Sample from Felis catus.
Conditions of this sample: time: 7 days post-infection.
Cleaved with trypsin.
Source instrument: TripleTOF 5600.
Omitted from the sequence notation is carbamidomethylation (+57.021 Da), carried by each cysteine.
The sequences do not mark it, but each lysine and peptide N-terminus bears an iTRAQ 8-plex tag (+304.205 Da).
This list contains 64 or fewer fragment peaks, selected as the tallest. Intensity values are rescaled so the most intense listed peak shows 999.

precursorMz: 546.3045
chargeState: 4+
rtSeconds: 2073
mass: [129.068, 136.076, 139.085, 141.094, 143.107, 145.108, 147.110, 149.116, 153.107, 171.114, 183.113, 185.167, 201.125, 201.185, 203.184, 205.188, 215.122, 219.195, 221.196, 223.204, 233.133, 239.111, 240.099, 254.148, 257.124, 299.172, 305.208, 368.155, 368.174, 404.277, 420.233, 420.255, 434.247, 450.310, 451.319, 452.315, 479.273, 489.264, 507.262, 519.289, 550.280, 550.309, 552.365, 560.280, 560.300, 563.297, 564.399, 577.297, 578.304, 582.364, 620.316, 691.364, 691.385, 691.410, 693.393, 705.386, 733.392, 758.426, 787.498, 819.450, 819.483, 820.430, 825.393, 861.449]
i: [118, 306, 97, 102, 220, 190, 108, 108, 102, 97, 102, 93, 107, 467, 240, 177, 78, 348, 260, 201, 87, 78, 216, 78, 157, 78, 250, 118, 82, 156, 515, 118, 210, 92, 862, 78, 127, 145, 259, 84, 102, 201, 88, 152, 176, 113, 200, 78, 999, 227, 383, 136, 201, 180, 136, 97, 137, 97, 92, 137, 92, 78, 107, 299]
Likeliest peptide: DSAIQQQVANLQMK [99%]
Elemental formula: C79[13C]14H160N26[15N]2O29S; Precursor mass error: -6.8 ppm; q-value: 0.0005; Source protein: AAA+ ATPase domain-containing protein (DYNC1H1, A0ABI7XU61); Protein positions: 1229-1242; Observed mass: 2181.189 Da; Order taken from the database: Q6-Q12
Assignments: y1 = 451.319, y2 = 582.364, b1 = 420.233, b2 = 507.262, b3 = 578.304, b4 = 691.385, b5 = 819.450, y3-NH3 = 693.393, b2-H2O = 489.264, b3-H2O = 560.300, a2 = 479.273, a3 = 550.309, cleaved tag = 305.208